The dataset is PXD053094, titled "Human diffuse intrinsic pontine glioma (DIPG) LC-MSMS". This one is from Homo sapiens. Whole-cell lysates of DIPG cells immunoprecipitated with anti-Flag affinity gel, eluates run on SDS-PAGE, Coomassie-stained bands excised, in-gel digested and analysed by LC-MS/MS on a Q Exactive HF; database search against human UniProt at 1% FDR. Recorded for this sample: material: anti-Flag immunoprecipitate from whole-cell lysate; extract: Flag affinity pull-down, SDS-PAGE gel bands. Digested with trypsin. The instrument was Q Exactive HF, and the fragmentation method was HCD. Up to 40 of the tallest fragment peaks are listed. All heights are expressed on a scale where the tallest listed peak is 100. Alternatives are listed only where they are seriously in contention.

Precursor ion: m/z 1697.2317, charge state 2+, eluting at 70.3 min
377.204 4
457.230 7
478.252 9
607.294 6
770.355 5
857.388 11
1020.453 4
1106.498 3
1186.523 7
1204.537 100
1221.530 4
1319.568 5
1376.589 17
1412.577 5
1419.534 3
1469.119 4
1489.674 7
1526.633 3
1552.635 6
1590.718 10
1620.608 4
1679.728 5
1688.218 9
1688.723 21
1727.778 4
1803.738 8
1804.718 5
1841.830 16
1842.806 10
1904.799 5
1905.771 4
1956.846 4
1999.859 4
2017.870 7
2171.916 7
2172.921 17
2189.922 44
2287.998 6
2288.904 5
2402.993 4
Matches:
* LLDDISNGYDDSEDGGHTLGDPSYSYETTEK: high
Modified residues: none
Monoisotopic mass: 3392.4328 Da
Bonds covered: 20 of 30
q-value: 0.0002
Taxon: Homo sapiens
Precursor neutral mass: 3392.449 Da
Order not fixed by the main ion series: L1-D3, S6-Y9, S12-E13, P22-S23, T29-K31
Assigned peaks: 377.20 (y3) | 478.25 (y4) | 607.29 (y5) | 770.36 (y6) | 857.39 (y7) | 1020.45 (y8) | 1204.54 (y10) | 1319.57 (y11) | 1376.59 (y12) | 1489.67 (y13) | 1590.72 (y14) | 1727.78 (y15) | 1841.83 (y17) | 1956.85 (y18) | 2172.92 (y20) | 2402.99 (y22) | 1412.58 (y26(2+)) | 1469.12 (y27(2+)) | 1526.63 (y28(2+)) | 457.23 (b4) | 1106.50 (b10) | 1221.53 (b11) | 1552.64 (b14) | 1803.74 (b17) | 1904.80 (b18) | 2017.87 (b19) | 2189.92 (b21) | 1186.52 (y10-H2O) | 1999.86 (b19-H2O) | 2171.92 (b21-H2O) | 1688.22 (precursor-H2O(2+)) | 1688.72 (precursor-NH3(2+))